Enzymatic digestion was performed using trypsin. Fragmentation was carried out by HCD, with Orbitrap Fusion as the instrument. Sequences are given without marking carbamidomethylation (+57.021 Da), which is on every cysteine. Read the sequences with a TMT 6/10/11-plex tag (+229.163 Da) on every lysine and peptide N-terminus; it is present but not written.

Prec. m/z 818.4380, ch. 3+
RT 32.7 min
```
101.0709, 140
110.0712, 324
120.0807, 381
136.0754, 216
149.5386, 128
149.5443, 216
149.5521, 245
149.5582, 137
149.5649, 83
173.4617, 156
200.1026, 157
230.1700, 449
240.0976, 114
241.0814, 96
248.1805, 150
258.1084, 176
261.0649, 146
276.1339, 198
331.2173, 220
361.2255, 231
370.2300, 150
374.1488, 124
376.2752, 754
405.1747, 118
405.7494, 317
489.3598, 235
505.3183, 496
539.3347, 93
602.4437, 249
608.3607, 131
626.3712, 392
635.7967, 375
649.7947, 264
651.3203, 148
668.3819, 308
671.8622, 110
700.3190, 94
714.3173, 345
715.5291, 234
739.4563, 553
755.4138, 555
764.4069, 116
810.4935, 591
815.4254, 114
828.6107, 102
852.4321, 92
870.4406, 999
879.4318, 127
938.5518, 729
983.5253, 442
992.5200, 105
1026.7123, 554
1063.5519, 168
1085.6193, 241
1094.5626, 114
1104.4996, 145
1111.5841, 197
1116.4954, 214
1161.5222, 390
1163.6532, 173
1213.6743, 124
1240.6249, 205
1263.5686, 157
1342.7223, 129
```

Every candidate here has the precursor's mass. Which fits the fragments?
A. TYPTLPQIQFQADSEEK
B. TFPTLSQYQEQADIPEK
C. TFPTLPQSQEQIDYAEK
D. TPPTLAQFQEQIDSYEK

D, which is TPPTLAQFQEQIDSYEK. Matched b and y ions stand at 3 for A, 3 for B, 3 for C and 16 for D.

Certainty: 99%
Fragment assignments: imm(Q) (101.0709) | imm(F) (120.0807) | imm(Y) (136.0754) | internal-AQ (200.1026) | whole tag (230.1700) | internal-QE-H2O (240.0976) | internal-QE (258.1084) | internal-QF (276.1339) | b1 (331.2173) | y1 (376.2752) | internal-FQE (405.1747) | y2 (505.3183) | b4-H2O (608.3607) | b4 (626.3712) | y3 (668.3819) | b5 (739.4563) | y4 (755.4138) | b6 (810.4935) | y5-H2O (852.4321) | y5 (870.4406) | b7 (938.5518) | y6 (983.5253) | b8 (1085.6193) | y7-NH3 (1094.5626) | y7 (1111.5841) | b9 (1213.6743) | y8 (1240.6249) | b10 (1342.7223)